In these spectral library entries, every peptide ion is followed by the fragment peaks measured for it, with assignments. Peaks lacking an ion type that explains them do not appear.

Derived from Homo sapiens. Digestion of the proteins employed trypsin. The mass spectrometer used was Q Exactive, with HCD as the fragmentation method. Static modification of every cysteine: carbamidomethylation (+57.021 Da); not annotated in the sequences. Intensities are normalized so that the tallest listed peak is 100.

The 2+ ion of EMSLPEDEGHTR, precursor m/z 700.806
110.071 13 imm. H
158.092 2 y1-NH3
173.128 7 SL-CO internal
175.118 9 y1
199.107 5 PE-CO internal
201.122 2 SL internal
227.101 4 PE internal
233.095 21 a2
243.079 10 b2-H2O
261.089 13 b2
276.165 5 y2
324.128 3 EGH internal
330.110 24 b3-H2O
342.127 4 PED internal
348.121 15 b3
413.224 2 y3
433.208 3 a4
443.192 9 b4-H2O
461.206 3 b4
470.245 10 y4
470.707 20 y8++
527.244 3 y9++
570.765 4 y10++
599.287 15 y5
691.800 27 precursor-H2O++
714.314 10 y6
843.355 8 y7
922.394 3 y8-H2O
923.382 4 y8-NH3
940.407 100 y8
1053.487 5 y9
1140.521 11 y10
Match confidence: high, 99%